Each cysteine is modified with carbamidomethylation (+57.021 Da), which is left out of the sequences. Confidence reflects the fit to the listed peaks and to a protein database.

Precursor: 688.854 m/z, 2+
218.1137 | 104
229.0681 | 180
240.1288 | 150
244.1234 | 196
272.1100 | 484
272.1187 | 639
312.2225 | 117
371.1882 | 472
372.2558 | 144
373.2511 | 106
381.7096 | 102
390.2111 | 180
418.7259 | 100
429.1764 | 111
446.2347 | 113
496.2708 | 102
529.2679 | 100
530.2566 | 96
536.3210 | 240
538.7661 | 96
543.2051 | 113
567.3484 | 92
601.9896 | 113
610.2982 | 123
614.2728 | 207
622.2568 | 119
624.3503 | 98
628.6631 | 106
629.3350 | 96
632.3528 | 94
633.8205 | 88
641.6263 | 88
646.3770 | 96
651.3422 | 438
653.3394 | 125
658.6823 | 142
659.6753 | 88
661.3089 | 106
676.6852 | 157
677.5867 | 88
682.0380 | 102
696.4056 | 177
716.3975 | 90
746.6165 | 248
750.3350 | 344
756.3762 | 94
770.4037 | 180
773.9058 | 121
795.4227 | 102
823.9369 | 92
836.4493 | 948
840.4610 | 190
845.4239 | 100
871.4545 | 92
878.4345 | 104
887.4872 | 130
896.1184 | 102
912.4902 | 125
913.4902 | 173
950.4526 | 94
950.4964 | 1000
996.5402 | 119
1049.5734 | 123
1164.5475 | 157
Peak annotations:
y7: 750.34
y9 +TV: 950.45
y11 +VD: 1164.55
b3 +VIV: 312.22
b8-H2O: 795.42
Possible sequences:
1. VIVDTVEGGQMTK: 0.90
Molecular formula: C58H101N15O21S
Explained intensity: 7%
Cleavages seen: 4 of 12
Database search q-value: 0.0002

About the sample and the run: Cleavage enzyme: trypsin.